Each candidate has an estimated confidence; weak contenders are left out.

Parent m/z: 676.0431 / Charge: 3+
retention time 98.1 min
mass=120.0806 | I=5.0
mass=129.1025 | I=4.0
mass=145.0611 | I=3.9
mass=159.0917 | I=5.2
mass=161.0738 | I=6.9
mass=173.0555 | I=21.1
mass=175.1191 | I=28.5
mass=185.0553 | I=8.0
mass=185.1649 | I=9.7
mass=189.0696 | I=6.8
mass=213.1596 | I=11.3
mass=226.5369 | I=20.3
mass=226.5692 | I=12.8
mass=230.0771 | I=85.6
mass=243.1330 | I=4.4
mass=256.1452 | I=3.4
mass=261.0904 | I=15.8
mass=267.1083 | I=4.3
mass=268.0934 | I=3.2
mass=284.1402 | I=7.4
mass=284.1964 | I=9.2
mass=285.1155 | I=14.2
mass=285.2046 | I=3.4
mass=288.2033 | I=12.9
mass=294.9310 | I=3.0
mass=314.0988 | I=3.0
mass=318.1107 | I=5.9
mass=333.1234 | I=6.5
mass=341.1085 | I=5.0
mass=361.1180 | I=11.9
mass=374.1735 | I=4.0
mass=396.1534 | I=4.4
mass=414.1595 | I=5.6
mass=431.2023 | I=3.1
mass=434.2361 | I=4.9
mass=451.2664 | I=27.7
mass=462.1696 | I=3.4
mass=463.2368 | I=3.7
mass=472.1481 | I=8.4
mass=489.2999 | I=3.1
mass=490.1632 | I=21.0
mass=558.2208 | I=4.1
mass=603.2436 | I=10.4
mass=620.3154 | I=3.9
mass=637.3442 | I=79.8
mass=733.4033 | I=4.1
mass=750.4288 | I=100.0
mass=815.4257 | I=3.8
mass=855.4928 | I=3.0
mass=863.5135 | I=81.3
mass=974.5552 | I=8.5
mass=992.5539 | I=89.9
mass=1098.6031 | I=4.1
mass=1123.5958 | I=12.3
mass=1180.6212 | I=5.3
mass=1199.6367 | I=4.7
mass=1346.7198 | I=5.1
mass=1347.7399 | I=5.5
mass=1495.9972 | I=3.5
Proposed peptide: IVAIPWFTDAGILYYRK
Assignment confidence: probable
Competing matches: none close
Modified residues: none
Explained intensity: 8%
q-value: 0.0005
Source protein: ABC transporter substrate-binding protein (CBS1_00235, A0ABX5QVM0)
Position in protein: 128-144
Order not shown by the fragments: I1-V2, P5-W6, D9-G11, I12-K17
Fragment annotation:
imm(F)	120.0806
y1-H2O	129.1025
imm(W)	159.0917
a2	185.1649
b2	213.1596
b3	284.1964
y2-H2O	285.2046
y13²⁺	815.4257
y6	855.4928
y9	1098.6031
y10	1199.6367
y11	1346.7198
Probably co-isolated: DGGMEIIWYLR (2+, m/z 676.84): b2 173.0555, y1 175.1191, b3 230.0771, y2 288.2033, b4 361.1180, y3 451.2664, b5 490.1632, b6 603.2436, y4 637.3442, y5 750.4288, y6 863.5135, y7 992.5539, y8 1123.5958, y9 1180.6212

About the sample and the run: Sample organism: Fervidobacterium changbaicum. The digesting enzyme was trypsin. The instrument was Orbitrap Exploris 480.